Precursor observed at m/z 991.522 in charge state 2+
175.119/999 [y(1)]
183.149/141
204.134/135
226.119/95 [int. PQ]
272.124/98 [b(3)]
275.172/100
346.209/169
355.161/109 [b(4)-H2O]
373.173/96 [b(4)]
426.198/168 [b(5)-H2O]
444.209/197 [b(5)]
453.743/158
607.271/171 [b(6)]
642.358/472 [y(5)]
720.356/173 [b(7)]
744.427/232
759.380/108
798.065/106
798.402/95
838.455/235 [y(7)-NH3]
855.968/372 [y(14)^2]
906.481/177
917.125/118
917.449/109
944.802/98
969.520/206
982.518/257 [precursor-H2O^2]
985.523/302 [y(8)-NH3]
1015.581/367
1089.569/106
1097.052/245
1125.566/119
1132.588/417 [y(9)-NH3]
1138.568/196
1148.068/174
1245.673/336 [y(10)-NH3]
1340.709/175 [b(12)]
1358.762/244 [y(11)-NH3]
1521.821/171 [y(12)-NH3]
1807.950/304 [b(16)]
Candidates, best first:
1. AAETAYLLFFGRPQLER: 0.90
Mods: none
Theoretical neutral mass: 1981.0421 Da
Share of listed intensity explained: 63%
Cleavages seen: 7 of 16
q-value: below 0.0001
Protein's organism: Frankia alni

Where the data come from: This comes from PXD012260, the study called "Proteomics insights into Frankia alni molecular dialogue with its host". Sample organism: Frankia alni ACN14a. Recorded for this sample: strain: ACN14a. The peptides result from digestion with trypsin. Instrument: Q Exactive.